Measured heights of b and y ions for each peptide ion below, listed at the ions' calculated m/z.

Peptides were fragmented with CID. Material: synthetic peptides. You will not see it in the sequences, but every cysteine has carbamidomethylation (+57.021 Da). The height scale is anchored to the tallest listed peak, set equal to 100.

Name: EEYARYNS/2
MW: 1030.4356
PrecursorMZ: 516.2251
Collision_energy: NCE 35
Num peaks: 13
220.093 27 y2
259.092 27 b2
383.156 49 y3
387.182 65 y6++
406.682 8 b6++
422.156 11 b3
463.704 38 b7++
493.193 32 b4
539.257 100 y4
610.294 86 y5
649.294 41 b5
773.358 95 y6
812.357 11 b6

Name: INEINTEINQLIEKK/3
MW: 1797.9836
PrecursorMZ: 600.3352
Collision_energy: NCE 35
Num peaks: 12
228.134 8 b2
275.208 1 y2
357.177 6 b3
470.261 1 b4
493.306 2 y8++
557.827 1 y9++
608.351 3 y10++
665.372 56 y11++
721.914 37 y12++
786.436 100 y13++
826.946 1 b14++
843.457 60 y14++

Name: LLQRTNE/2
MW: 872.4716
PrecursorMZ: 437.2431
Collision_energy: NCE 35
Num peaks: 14
148.060 5 y1
227.175 34 b2
262.103 3 y2
324.159 6 y5++
355.234 11 b3
363.151 8 y3
363.716 9 b6++
380.701 15 y6++
511.335 4 b4
519.252 15 y4
612.383 5 b5
647.311 100 y5
726.426 11 b6
760.395 5 y6

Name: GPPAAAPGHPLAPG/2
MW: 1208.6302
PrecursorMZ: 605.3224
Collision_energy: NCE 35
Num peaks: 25
173.092 5 y2
244.129 4 y3
252.134 2 b3
323.171 9 b4
324.677 1 y7++
394.208 27 b5
454.266 10 y5
465.246 79 b6
483.761 6 b11++
519.280 48 b12++
528.285 17 y12++
562.298 3 b7
567.806 7 b13++
576.812 4 y13++
591.325 3 y6
619.320 2 b8
648.346 3 y7
745.399 100 y8
756.379 11 b9
816.436 42 y9
887.473 18 y10
958.510 6 y11
966.516 12 b11
1037.553 73 b12
1055.563 26 y12

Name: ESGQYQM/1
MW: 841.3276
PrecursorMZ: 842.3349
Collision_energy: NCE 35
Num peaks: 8
278.117 10 y2
402.162 14 b4
441.180 32 y3
565.225 59 b5
569.239 3 y4
626.260 17 y5
693.284 100 b6
713.292 3 y6

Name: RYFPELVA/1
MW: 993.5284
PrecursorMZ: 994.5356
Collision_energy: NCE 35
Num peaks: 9
320.172 3 b2
467.240 18 b3
528.303 18 y5
564.293 5 b4
675.371 9 y6
693.336 100 b5
806.420 39 b6
838.435 3 y7
905.488 88 b7

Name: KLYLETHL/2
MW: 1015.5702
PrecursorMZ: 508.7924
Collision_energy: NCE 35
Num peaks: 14
242.186 10 b2
269.161 13 y2
370.208 36 y3
388.203 8 y6++
405.250 7 b3
443.245 60 b7++
499.251 14 y4
518.334 6 b4
612.335 29 y5
647.376 26 b5
748.424 20 b6
775.398 100 y6
885.483 10 b7
888.483 74 y7

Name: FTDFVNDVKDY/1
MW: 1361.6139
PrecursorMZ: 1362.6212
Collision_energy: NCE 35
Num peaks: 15
425.203 6 y3
511.219 6 b4
524.271 11 y4
610.287 12 b5
639.298 7 y5
724.330 4 b6
753.341 21 y6
839.357 29 b7
852.410 8 y7
938.425 31 b8
999.478 38 y8
1066.520 3 b9
1114.505 10 y9
1181.547 100 b10
1215.553 2 y10

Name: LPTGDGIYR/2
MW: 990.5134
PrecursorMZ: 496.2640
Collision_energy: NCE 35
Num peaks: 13
211.144 6 b2
312.192 3 b3
338.182 3 y2
340.672 1 y6++
391.196 5 y7++
439.722 100 y8++
451.266 2 y3
484.240 9 b5
508.288 13 y4
623.315 6 y5
680.336 12 y6
781.384 23 y7
878.437 4 y8

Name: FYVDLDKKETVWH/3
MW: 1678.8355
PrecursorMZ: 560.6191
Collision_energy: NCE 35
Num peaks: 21
311.139 16 b2
342.156 4 y2
400.208 3 y6++
410.207 2 b3
464.256 35 y7++
505.271 1 b8++
521.769 4 y8++
525.234 3 b4
542.272 4 y4
569.793 2 b9++
578.311 16 y9++
635.825 19 y10++
638.318 2 b5
669.851 1 b11++
671.315 5 y5
685.359 100 y11++
753.345 7 b6
762.890 3 b12++
766.891 33 y12++
799.410 3 y6
927.505 1 y7